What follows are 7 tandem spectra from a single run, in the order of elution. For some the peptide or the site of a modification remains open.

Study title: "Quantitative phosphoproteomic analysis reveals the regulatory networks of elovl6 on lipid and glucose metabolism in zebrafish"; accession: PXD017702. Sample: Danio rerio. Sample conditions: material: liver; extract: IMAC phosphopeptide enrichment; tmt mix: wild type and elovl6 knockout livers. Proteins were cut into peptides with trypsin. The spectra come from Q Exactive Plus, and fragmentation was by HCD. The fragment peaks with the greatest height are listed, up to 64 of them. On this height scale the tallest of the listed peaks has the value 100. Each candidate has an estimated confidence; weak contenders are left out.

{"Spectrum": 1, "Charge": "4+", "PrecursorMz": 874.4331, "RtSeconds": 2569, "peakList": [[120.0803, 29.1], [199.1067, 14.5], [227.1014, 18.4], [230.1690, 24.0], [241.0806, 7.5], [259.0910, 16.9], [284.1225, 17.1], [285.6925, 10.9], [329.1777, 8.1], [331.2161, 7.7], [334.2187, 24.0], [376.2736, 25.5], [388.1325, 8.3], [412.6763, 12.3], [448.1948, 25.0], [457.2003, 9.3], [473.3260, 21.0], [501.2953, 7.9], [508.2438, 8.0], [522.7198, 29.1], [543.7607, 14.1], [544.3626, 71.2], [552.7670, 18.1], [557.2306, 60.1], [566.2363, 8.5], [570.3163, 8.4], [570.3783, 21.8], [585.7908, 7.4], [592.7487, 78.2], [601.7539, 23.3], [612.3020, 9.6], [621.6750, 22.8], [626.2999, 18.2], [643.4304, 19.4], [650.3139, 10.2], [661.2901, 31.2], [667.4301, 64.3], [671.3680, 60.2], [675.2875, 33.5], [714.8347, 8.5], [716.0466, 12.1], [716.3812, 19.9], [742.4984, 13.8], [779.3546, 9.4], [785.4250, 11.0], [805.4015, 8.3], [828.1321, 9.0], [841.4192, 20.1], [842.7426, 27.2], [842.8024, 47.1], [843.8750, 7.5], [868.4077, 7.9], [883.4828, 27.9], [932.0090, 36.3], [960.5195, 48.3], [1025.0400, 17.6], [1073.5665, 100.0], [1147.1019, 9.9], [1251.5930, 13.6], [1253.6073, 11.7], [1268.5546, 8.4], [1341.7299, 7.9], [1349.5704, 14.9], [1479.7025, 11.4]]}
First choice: (tmt)-RDS(ph)SSAMSAFPEGPPVLDYREPEPPPK(tmt)
Certainty: tentative, 55%
Alternatives: (tmt)-RDSS(ph)SAMSAFPEGPPVLDYREPEPPPK(tmt), tentative, 40%
The doubt is over which residue is modified.
Protein match: ATP-binding cassette sub-family C member 5 (abcc12, F8W557)
Marked peaks (first sequence):
1073.5665 → y17²⁺
592.7487 → b9-H2O²⁺
667.4301 → y4
671.3680 → y9²⁺
557.2306 → b8-H2O²⁺
960.5195 → y15²⁺
932.0090 → y14²⁺
675.2875 → b10²⁺
522.7198 → b7²⁺
120.0803 → imm. F
883.4828 → y13²⁺
376.2736 → y1
448.1948 → b6-H2O²⁺
230.1690 → tag ion
334.2187 → y4²⁺
601.7539 → b9²⁺
621.6750 → y14³⁺
570.3783 → y3
473.3260 → y2
716.3812 → y17³⁺ isotope
227.1014 → internal PE
626.2999 → b10-H3PO4²⁺
552.7670 → b9-H3PO4²⁺
1025.0400 → y16²⁺
284.1225 → internal PEG
1349.5704 → b10
199.1067 → internal PE-CO
1251.5930 → b10-H3PO4
412.6763 → b5-H2O²⁺
716.0466 → y17³⁺
785.4250 → y11²⁺
285.6925 → y3²⁺
1147.1019 → y18²⁺
457.2003 → b6²⁺
566.2363 → b8²⁺
570.3163 → b3-H3PO4
329.1777 → b4-H3PO4²⁺
1341.7299 → y9
501.2953 → b2

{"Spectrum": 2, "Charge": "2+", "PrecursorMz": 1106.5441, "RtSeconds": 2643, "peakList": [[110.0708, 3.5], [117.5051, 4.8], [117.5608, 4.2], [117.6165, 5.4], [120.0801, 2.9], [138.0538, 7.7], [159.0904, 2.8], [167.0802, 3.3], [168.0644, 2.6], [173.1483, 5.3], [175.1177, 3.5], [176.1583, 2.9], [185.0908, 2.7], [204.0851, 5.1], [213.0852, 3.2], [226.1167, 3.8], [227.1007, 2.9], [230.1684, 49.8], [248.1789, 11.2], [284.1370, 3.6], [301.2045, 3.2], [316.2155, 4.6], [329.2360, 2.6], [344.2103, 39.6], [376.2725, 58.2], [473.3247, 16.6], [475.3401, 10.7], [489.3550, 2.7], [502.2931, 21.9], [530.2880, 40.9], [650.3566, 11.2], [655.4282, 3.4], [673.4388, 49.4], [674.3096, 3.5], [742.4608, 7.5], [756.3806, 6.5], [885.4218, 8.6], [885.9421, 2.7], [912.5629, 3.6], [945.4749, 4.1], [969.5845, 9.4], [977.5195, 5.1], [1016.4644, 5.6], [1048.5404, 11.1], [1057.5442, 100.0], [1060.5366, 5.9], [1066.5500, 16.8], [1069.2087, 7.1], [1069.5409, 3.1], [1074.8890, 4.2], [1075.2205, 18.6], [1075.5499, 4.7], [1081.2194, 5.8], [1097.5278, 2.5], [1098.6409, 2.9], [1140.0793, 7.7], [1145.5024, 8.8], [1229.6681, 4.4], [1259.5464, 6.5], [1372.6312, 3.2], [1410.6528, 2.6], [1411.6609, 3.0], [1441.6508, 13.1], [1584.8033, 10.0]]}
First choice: (tmt)-NWPEEMEGGIS(ph)PTVK(tmt)
Certainty: firm, 99%
Alternatives: none
Share of listed intensity explained: 69%; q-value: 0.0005; Protein match: Nuclear factor 1 C-type isoform X1 (nfic, A0AC58G9I3)
Marked peaks:
1057.5442 → p-H3PO4²⁺
376.2725 → y1
230.1684 → tag ion
673.4388 → y4
530.2880 → b2
344.2103 → b1
502.2931 → a2
1441.6508 → b11-H3PO4
475.3401 → y2
1584.8033 → y13-H3PO4
969.5845 → y8-H3PO4
1145.5024 → b7
885.4218 → b5
742.4608 → y5-H3PO4
1259.5464 → b9
756.3806 → b4
1016.4644 → b6
316.2155 → a1
1229.6681 → y10-H3PO4
284.1370 → internal WP
912.5629 → y7-H3PO4
655.4282 → y4-H2O
1372.6312 → b10
227.1007 → internal PE
159.0904 → imm. W
885.9421 → y14-H3PO4²⁺
1097.5278 → p-H2O²⁺

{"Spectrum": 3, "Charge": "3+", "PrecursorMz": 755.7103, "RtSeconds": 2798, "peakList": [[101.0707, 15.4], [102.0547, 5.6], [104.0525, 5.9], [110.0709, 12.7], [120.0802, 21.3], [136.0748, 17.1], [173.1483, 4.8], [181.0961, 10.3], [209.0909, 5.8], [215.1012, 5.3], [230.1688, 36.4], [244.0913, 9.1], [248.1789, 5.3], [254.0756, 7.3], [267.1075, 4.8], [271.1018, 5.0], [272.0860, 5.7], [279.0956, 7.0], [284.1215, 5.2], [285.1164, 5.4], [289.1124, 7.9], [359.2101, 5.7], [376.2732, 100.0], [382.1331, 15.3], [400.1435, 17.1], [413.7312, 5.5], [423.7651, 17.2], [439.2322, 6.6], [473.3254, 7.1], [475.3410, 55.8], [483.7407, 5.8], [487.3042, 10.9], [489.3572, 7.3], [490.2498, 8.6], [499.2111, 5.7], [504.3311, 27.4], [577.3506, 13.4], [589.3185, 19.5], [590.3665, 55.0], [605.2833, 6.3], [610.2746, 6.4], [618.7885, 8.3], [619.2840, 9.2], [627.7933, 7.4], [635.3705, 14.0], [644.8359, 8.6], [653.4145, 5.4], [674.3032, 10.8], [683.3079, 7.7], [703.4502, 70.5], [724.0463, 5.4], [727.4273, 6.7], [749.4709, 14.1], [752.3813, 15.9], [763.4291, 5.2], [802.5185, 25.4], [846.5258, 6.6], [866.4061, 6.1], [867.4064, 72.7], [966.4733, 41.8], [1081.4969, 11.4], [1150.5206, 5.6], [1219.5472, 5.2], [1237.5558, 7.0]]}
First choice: (tmt)-MEVYDVDS(ph)SQVLDVK(tmt)
Certainty: tentative, 60%
Alternatives: (tmt)-MEVYDVDSS(ph)QVLDVK(tmt), speculative, 35%
The doubt is over which residue is modified.
Protein match: Junctional adhesion molecule A (f11r.2, A3KNL2)
Marked peaks (first sequence):
376.2732 → y1
867.4064 → b5
703.4502 → y4
475.3410 → y2
590.3665 → y3
966.4733 → b6
230.1688 → tag ion
802.5185 → y5
589.3185 → b3
136.0748 → imm. Y
752.3813 → b4
101.0707 → imm. Q
1081.4969 → b7
490.2498 → b2
279.0956 → internal YD
1237.5558 → b9-H3PO4
104.0525 → imm. M
102.0547 → imm. E
1150.5206 → b8-H3PO4
215.1012 → internal DV

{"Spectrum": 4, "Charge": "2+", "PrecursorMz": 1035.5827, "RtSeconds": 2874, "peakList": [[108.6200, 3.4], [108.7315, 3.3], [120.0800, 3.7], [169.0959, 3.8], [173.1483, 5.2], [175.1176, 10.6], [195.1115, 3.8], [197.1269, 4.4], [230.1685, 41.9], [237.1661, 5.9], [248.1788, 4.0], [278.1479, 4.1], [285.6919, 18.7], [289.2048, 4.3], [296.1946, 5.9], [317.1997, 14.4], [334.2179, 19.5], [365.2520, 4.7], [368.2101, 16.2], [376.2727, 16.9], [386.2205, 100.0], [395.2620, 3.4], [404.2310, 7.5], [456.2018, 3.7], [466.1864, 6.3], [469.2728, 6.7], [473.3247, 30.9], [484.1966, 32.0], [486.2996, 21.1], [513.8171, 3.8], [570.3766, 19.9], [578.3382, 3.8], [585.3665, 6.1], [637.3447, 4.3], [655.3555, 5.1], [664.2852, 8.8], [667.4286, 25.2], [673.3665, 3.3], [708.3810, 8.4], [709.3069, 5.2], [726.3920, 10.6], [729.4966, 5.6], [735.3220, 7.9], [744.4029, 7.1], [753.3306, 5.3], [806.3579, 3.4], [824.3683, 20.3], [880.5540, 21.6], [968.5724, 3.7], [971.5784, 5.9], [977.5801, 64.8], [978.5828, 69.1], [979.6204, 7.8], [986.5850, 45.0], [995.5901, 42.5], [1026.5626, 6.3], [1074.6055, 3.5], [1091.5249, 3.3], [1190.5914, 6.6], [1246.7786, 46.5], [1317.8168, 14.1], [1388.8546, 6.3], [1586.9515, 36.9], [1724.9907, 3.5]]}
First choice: (tmt)-SS(ph)PTAAPAVVPVVVPITR
Certainty: firm, 99%
Alternatives: none
Share of listed intensity explained: 55%; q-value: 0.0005; Protein match: Kinectin 1 (ktn1, E7F049)
Marked peaks:
386.2205 → b2-H3PO4
1246.7786 → y12
986.5850 → p-H3PO4²⁺
230.1685 → tag ion
1586.9515 → y16
484.1966 → b2
880.5540 → y8
486.2996 → y4
824.3683 → b6
317.1997 → b1
1317.8168 → y13
726.3920 → b6-H3PO4
175.1176 → y1
664.2852 → b4-H2O
735.3220 → b5-H2O
979.6204 → y9
469.2728 → y4-NH3
1190.5914 → b10
1026.5626 → p-H2O²⁺
466.1864 → b2-H2O
1388.8546 → y14
585.3665 → y5
296.1946 → internal VVP
753.3306 → b5
655.3555 → b5-H3PO4
197.1269 → internal VP
289.2048 → a1
169.0959 → internal AP
456.2018 → a2
395.2620 → internal VVPV
806.3579 → b6-H2O
1091.5249 → b9

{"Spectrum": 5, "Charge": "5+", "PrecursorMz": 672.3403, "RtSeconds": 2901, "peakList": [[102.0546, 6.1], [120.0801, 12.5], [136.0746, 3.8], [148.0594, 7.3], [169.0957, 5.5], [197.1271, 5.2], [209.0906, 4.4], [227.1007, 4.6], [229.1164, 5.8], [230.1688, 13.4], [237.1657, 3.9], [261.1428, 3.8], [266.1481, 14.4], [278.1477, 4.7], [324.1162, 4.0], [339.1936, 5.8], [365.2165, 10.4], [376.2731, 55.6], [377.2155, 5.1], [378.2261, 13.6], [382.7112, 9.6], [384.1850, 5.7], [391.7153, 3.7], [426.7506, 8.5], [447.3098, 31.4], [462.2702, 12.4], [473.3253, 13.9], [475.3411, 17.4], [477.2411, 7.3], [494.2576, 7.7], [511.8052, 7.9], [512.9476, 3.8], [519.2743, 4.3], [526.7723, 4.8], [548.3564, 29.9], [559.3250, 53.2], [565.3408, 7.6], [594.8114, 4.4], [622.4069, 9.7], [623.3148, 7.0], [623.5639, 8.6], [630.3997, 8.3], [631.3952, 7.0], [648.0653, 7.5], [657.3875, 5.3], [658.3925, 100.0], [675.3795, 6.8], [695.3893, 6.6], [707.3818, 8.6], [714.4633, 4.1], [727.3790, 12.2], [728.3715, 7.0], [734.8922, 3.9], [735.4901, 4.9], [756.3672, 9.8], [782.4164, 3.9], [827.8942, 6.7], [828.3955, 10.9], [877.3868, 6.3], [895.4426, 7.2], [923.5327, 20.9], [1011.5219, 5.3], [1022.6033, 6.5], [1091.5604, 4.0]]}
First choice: (tmt)-LSEVPPAVESGASVIT(ph)PPIS(ph)PSASM(ox)TAK(tmt)
Certainty: fair, 70%
Alternatives: (tmt)-LSEVPPAVES(ph)GASVITPPIS(ph)PSASM(ox)TAK(tmt), speculative, 10%; (tmt)-LSEVPPAVESGAS(ph)VITPPIS(ph)PSASM(ox)TAK(tmt), speculative, 5%; something else, speculative, 15%
The doubt is over which residue is modified.
Protein match: non-specific serine/threonine protein kinase (bmp2k, A0A0R4IUS2)
Marked peaks (first sequence):
658.3925 → b4
376.2731 → y1
559.3250 → b3
447.3098 → y2
548.3564 → y3
923.5327 → b7
266.1481 → internal PPA
230.1688 → tag ion
365.2165 → internal VPPA
756.3672 → y12²⁺
382.7112 → y5-H2O²⁺
707.3818 → y12-H3PO4²⁺
630.3997 → a4
494.2576 → internal PPAVE
631.3952 → y4-CH4SO
695.3893 → y4
1022.6033 → b8
102.0546 → imm. E
229.1164 → internal EV
339.1936 → y4-H2O²⁺
169.0957 → internal PA
197.1271 → internal VP
519.2743 → y8²⁺
782.4164 → y5
391.7153 → y5²⁺

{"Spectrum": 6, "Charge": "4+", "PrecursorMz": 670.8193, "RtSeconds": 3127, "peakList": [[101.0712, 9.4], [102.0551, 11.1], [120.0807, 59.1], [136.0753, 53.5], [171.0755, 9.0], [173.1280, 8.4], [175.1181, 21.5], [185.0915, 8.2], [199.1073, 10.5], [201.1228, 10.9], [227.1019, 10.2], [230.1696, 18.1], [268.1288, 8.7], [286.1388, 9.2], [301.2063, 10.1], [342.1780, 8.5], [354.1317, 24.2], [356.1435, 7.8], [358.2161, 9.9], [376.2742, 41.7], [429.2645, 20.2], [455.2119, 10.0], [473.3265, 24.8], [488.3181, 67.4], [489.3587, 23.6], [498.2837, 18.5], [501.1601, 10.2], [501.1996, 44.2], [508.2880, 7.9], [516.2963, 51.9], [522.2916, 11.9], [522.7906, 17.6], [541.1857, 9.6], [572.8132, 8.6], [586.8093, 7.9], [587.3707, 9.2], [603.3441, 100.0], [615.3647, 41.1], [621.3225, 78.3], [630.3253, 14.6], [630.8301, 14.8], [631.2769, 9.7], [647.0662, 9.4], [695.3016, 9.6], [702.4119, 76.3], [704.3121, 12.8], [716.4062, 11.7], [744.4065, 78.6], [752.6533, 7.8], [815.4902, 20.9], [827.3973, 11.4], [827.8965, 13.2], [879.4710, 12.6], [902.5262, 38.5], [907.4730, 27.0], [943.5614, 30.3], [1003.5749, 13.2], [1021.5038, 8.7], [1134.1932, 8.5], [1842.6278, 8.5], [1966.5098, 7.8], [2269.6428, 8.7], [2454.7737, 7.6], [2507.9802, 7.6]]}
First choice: (tmt)-AQSVEYNSDS(ph)DATTSLVDSLLR
Certainty: tentative, 55%
Alternatives: (tmt)-AQSVEYNS(ph)DSDATTSLVDSLLR, tentative, 40%
The doubt is over which residue is modified.
Protein match: Cdc42 effector protein 1 (cdc42ep1a, A0A8M2B274)
Marked peaks (first sequence):
603.3441 → y5
744.4065 → b5
702.4119 → y6
488.3181 → y4
136.0753 → imm. Y
516.2963 → b3
615.3647 → b4
902.5262 → y8
907.4730 → b6
175.1181 → y1
815.4902 → y7
429.2645 → b2
498.2837 → b3-H2O
230.1696 → tag ion
1003.5749 → y9
879.4710 → a6
102.0551 → imm. E
201.1228 → internal SL
301.2063 → b1
101.0712 → imm. Q
587.3707 → a4
1021.5038 → b7
173.1280 → internal SL-CO

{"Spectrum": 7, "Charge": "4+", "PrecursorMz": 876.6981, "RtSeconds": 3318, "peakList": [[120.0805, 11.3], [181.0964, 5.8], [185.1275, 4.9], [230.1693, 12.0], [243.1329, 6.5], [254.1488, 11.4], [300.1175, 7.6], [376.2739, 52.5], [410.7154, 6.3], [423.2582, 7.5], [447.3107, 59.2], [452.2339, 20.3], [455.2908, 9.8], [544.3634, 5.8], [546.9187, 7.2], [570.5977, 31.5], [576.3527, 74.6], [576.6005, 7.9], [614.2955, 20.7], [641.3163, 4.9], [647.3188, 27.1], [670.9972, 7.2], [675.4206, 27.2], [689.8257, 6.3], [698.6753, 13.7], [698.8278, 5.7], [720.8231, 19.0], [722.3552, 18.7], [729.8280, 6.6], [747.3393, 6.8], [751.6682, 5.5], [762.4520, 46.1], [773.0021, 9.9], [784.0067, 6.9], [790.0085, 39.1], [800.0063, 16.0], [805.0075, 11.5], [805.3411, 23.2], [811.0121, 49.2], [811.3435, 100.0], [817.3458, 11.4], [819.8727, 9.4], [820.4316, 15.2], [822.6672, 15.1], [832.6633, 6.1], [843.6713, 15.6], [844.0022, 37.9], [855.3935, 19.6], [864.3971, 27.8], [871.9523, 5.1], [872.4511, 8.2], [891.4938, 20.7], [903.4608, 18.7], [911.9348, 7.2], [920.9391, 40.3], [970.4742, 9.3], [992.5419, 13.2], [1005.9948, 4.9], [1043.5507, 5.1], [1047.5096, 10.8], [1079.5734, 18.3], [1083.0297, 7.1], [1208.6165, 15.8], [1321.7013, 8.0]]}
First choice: (tmt)-RS(ph)PAVT(ph)PTTGTPTALVATAIESTESVEAK(tmt)
Certainty: firm, 98%
Alternatives: none
Share of listed intensity explained: 52%; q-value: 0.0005; Protein match: Nucleoprotein TPR (tprb, Q5RI09)
Marked peaks:
576.3527 → y3
447.3107 → y2
376.2739 → y1
762.4520 → y5
920.9391 → b15²⁺
864.3971 → b14²⁺
675.4206 → y4
891.4938 → y6
452.2339 → b6-H3PO4²⁺
855.3935 → b14-H2O²⁺
720.8231 → b11-H2O²⁺
903.4608 → b6-H3PO4
1079.5734 → y8
1208.6165 → y9
820.4316 → b5
992.5419 → y7
230.1693 → tag ion
1047.5096 → b18-H2O²⁺
455.2908 → b2-H3PO4
819.8727 → b13-H2O²⁺
970.4742 → b16²⁺
872.4511 → b15-H3PO4²⁺ isotope
1321.7013 → y10
911.9348 → b15-H2O²⁺
1083.0297 → b19-H2O²⁺
729.8280 → b11²⁺
243.1329 → internal IE
410.7154 → b5²⁺
871.9523 → b15-H3PO4²⁺
185.1275 → internal AL
1005.9948 → b17²⁺